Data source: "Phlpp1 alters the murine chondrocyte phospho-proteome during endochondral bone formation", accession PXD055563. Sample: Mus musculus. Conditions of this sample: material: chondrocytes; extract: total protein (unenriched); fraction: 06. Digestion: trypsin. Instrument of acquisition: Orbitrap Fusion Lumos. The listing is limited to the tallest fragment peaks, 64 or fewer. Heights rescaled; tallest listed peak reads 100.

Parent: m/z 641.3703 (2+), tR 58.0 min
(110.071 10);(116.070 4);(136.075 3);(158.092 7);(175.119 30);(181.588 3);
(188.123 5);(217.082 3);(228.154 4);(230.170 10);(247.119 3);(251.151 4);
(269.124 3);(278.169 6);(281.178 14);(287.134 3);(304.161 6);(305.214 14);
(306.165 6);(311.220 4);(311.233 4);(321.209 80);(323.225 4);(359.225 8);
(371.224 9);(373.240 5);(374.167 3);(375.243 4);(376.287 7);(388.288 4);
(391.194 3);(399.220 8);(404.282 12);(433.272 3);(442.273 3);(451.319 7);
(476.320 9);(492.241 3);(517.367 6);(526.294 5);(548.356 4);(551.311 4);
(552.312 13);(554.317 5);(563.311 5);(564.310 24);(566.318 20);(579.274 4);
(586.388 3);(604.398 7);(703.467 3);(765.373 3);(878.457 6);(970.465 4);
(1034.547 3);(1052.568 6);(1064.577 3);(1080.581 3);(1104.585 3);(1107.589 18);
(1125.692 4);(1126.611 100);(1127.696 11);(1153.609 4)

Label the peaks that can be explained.
y1-17 = 158.092 | y1 = 175.119 | y2-17 = 287.134 | y2 = 304.161 | cleaved tag = 305.214 | y3-17 = 374.167 | a1 = 376.287 | y3 = 391.194 | b1 = 404.282 | y4 = 492.241 | b2 = 517.367 | y5 = 579.274 | b3-18 = 586.388 | b3 = 604.398 | b4 = 703.467 | y7 = 765.373 | y8 = 878.457

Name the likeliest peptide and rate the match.
[TMTpro]-VISVSTSER - 99%

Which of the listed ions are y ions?
y1, y2, y3, y4, y5, y7 and y8.

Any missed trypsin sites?
The peptide contains none.

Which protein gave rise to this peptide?
Enhancer of mRNA-decapping protein 4 (Edc4, Q3UJB9), residues 161 to 169.